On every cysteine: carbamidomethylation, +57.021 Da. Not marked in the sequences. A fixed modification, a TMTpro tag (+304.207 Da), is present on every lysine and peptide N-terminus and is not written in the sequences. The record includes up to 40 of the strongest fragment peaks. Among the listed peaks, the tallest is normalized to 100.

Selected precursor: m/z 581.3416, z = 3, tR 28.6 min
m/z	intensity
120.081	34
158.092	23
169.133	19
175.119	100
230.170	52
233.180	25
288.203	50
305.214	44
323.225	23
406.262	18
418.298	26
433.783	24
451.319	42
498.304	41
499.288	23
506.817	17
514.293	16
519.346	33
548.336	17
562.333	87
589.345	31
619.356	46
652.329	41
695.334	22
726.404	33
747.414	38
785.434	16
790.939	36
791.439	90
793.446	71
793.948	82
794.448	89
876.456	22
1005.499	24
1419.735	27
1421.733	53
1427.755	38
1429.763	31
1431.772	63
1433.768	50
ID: KEEQPVFTR (99%)
Modifications: only the fixed ones | Monoisotopic mass: 1741.0020 Da | Precursor mass error: +0.6 ppm | Bond coverage: 5 of 8 | Measured neutral mass: 1741.003 Da
What each peak is:
  175.119 y(1)
  562.333 b(4)^2
  619.356 y(5)
  305.214 intact tag
  498.304 b(3)^2
  747.414 y(6)
  120.081 immonium F
  1005.499 y(8)
  433.783 b(2)^2
  158.092 y(1)-NH3
  876.456 y(7)

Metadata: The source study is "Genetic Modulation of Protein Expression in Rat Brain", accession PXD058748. Source organism: Rattus norvegicus. Recorded for this sample: material: whole brain. Protein cleavage by trypsin. Instrument: Orbitrap Fusion (fragmentation by HCD).